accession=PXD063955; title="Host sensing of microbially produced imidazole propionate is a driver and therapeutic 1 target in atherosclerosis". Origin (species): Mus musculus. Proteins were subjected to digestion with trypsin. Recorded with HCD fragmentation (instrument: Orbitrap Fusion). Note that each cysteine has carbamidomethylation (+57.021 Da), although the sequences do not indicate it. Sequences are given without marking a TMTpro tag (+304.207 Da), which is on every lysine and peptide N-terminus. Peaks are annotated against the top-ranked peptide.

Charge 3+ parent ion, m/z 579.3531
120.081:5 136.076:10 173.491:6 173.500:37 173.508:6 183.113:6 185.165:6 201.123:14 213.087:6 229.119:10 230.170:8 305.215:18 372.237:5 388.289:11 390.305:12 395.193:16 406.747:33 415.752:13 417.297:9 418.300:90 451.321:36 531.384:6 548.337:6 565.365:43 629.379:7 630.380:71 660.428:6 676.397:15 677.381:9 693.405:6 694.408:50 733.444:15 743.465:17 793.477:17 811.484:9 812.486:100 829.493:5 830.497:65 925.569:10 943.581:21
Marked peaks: 183.11: internal LS-H2O, 201.12: internal LS, 213.09: internal PD, 229.12: internal DL, 305.22: cleaved tag, 390.31: a1, 418.30: b1, 451.32: y1, 548.34: y2-NH3, 565.37: y2, 630.38: b3, 676.40: y3-H2O, 677.38: y3-NH3, 694.41: y3, 743.47: b4, 793.48: y4, 812.49: b5-H2O, 830.50: b5, 925.57: b6-H2O, 943.58: b6
Top hit: LPDLSLVENK
How sure: 0.99
Also possible: -
Modified residues: only the fixed ones
Molecular formula: C66[13C]14H136N14[15N]4O23
Theoretical neutral mass: 1735.0377 Da
Precursor mass error: -0.1 ppm
Matched intensity: 74%
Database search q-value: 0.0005
Measured neutral mass: 1735.037 Da
Stretches of unproven order: P2-D3